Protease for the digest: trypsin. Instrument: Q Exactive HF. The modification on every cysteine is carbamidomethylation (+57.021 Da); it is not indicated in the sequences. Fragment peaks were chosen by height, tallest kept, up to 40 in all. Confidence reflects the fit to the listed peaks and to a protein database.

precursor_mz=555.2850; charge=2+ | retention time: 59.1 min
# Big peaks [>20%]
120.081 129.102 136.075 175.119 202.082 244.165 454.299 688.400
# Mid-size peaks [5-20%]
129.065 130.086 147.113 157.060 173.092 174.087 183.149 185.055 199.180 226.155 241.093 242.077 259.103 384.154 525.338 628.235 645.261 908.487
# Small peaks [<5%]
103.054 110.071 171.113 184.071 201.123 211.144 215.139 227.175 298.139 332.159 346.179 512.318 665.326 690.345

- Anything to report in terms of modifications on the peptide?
  No, there is none to report.

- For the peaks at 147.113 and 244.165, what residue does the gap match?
  Measured gap 97.052 versus residue mass 97.053: a match to proline (P).

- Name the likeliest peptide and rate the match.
  NSGYYAPIPK, probability 0.99

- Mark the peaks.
  m/z 147.11: y1
m/z 244.17: y2
m/z 454.30: y4
m/z 525.34: y5
m/z 688.40: y6
m/z 908.49: y8
m/z 202.08: b2
m/z 259.10: b3
m/z 129.10: y1-H2O
m/z 130.09: y1-NH3
m/z 226.16: y2-H2O
m/z 184.07: b2-H2O
m/z 185.06: b2-NH3
m/z 241.09: b3-H2O
m/z 242.08: b3-NH3
m/z 174.09: a2
m/z 183.15: internal PI-CO
m/z 211.14: internal PI
m/z 332.16: internal YAP
m/z 384.15: internal GYY
m/z 136.08: immonium Y